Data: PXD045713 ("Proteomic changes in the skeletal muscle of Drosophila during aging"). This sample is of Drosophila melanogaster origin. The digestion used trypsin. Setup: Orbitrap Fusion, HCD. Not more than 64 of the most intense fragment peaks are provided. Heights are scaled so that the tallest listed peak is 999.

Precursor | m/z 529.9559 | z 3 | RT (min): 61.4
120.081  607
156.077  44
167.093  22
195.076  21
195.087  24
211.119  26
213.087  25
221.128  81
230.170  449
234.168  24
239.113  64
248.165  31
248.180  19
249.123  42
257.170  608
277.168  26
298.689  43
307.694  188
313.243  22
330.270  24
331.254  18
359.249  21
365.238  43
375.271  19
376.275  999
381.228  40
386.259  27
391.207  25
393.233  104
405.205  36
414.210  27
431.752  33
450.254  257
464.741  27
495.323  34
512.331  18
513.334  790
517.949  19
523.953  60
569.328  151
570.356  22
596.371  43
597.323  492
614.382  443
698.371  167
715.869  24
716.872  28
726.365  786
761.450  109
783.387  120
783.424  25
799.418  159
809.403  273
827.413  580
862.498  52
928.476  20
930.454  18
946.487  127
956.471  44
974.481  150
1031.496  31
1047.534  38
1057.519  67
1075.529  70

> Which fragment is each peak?
y1 +K[TMT6plex] 376.275; y2 +H 513.334; y2 2+ 257.170; y3 +T 614.382; y3 2+ 307.694; y4 +F 761.450; y4 2+ 381.228; y5 +T 862.498; y5 2+ 431.752; b1 +[TMT6plex]-Y 393.233; b2 +G 450.254; b3 +F 597.323; b4 +E 726.365; b5 +T 827.413; b6 +F 974.481; b7 +T 1075.529; y1-NH3 359.249; y2-H2O 495.323; y3-H2O 596.371; y3-H2O 2+ 298.689; b5-H2O 809.403; b6-H2O 956.471; b7-H2O 1057.519; a1 365.238; a3 569.328; a4 698.371; a5 799.418; a6 946.487; a7 1047.534; precursor-H2O 3+ 523.953; internal TH-CO 211.119; internal TF-CO 221.128; internal TH 239.113; internal TF 249.123; immonium F 120.081; whole tag 230.170

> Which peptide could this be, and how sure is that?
{"[TMT6plex]-YGFETFTHK[TMT6plex]": "99%"}

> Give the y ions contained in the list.
y1, y2, y3, y4 and y5.

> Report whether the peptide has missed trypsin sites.
No.

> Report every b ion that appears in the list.
b1, b2, b3, b4, b5, b6 and b7.